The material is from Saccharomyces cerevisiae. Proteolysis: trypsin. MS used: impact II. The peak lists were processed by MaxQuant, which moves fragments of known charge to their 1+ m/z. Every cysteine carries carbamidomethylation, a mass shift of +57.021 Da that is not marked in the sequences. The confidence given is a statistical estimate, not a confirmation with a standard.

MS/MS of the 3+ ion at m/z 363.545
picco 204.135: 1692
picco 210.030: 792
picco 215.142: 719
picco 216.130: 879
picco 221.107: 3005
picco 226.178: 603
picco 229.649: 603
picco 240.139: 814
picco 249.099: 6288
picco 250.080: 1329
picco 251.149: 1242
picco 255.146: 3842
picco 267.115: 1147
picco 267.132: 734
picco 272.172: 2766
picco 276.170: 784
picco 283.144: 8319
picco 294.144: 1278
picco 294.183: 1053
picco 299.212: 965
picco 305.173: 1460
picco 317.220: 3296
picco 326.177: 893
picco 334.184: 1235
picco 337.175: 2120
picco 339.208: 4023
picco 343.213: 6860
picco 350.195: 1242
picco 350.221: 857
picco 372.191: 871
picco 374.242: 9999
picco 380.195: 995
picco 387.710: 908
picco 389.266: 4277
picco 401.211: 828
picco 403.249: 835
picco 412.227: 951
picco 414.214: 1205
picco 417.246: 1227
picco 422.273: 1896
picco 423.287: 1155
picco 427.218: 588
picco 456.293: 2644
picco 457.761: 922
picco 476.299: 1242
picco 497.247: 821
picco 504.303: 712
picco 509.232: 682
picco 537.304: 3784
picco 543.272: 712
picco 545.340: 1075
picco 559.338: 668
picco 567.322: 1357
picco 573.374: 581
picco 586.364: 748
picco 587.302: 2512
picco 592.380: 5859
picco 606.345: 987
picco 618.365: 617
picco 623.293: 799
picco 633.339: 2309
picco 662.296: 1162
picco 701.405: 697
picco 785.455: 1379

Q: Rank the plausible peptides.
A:
#1 RLFSEIAPR: 0.95

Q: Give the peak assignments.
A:
y3 343.213
a3 389.266
y2-NH3 255.146
y2 272.172
y4 456.293
b5 633.339
y5-H2O 567.322
a4 476.299
b8²⁺ 457.761
y3-NH3 326.177
y7-H2O²⁺ 401.211
b4 504.303

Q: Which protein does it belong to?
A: Large ribosomal subunit protein bL17m (MRPL8, P22353), residues 89 to 97.